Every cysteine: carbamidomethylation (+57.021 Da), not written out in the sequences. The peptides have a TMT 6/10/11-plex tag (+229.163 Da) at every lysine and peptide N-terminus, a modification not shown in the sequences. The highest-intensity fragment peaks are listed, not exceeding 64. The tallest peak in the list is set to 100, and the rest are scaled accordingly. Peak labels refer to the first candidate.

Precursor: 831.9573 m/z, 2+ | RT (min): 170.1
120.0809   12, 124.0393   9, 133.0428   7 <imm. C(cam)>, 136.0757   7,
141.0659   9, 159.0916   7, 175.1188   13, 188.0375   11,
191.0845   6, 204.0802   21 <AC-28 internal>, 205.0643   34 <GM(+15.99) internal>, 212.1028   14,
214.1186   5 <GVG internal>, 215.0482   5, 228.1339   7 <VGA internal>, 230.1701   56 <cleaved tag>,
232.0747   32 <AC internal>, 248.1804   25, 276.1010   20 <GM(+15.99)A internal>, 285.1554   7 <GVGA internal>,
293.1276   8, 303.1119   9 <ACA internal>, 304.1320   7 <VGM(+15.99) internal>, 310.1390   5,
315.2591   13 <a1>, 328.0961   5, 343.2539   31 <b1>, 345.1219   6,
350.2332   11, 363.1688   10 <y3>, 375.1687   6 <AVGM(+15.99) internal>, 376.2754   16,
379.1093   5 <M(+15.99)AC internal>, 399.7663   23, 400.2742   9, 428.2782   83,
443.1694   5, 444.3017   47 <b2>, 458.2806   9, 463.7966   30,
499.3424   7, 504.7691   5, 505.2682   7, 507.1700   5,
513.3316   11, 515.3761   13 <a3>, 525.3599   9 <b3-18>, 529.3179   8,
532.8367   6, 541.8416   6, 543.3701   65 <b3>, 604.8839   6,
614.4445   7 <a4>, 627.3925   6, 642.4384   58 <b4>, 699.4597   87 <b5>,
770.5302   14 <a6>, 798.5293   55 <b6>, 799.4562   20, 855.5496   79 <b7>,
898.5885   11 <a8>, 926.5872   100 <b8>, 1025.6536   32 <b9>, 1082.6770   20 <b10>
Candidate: ITVVGVGAVGM(+15.99)ACAI
Reliability: almost certain
Formula: C69[13C]4H128N17[15N]O21S2; Precursor error: -2.8 ppm; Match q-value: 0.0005; Observed mass: 1661.900 Da; Residues whose order the peaks leave open: M11-A12, C13-I15

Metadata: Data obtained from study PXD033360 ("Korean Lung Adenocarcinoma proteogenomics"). The sample was sourced from Homo sapiens. Recorded for this sample: material: lung tissue; clinical group: never-smoker lung adenocarcinoma without EGFR or ALK alteration; extract: tryptic peptides, high-pH reversed-phase fraction, global proteome; fraction: 21. Digestion enzyme: trypsin. Recorded with HCD fragmentation (instrument: Q Exactive).